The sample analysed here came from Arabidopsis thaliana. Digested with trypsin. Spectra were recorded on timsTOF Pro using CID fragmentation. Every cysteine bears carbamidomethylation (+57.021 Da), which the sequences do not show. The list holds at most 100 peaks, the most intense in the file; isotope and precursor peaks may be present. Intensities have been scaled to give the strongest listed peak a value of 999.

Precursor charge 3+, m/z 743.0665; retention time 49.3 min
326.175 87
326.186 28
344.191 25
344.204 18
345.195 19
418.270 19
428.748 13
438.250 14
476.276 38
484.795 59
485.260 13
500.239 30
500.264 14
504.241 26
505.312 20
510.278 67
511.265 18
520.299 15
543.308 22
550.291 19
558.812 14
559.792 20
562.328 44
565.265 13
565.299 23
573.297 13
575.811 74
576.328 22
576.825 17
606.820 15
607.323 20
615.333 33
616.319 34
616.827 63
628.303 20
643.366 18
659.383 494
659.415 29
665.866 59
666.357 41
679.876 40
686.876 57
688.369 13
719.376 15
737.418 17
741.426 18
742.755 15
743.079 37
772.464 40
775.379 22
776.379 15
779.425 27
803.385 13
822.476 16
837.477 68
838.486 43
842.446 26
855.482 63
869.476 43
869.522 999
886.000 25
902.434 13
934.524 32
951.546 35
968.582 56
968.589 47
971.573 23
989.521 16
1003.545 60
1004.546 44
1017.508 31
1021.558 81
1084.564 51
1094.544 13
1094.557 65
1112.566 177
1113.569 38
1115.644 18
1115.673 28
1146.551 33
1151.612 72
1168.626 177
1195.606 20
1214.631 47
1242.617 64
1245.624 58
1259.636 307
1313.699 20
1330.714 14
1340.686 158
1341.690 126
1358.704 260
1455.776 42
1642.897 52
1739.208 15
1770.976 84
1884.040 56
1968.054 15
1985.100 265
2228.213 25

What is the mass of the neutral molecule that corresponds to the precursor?
Evaluating 3 × (m/z − 1.00728) gives 2226.178 Da.

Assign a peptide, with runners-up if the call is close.
ELTLQRNPCFVPIPGSGLTK
Conf.: 0.99

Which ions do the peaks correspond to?
y4 = 418.270, y5 = 505.312, y6 = 562.328, y7 = 659.383, y8 = 772.464, y9 = 869.522, y10 = 968.582, y10++ = 484.795, y11 = 1115.644, y13++ = 686.876, y15 = 1642.897, y16 = 1770.976, y17 = 1884.040, y18 = 1985.100, b3 = 344.191, b6 = 741.426, b7 = 855.482, b9 = 1112.566, b10 = 1259.636, b11 = 1358.704, b12 = 1455.776, y18-NH3 = 1968.054, b3-H2O = 326.175, b7-H2O = 837.477, b8-H2O = 934.524, b9-H2O = 1094.544, b10-NH3 = 1242.617, b11-H2O = 1340.686, b12-H2O++ = 719.376, a9 = 1084.564, a11 = 1330.714, p+++ = 743.079, internal-FVP = 344.204, b7-H2O isotope = 838.486, b9 isotope = 1113.569, b11-H2O isotope = 1341.690

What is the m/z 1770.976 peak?
The signal at m/z 1770.976 corresponds to y16, namely the last 16 residues (QRNPCFVPIPGSGLTK), charge 1+.

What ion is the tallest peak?
m/z 869.522 is due to y9, that is, the last 9 residues (PIPGSGLTK), charge 1+.

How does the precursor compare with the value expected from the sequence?
Calc. m/z 743.0683, error -2.4 ppm.

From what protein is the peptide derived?
Stromal processing peptidase, chloroplastic (SPP, Q9FIH8), residues 735 to 754; it is shared, with other genes numbering 3.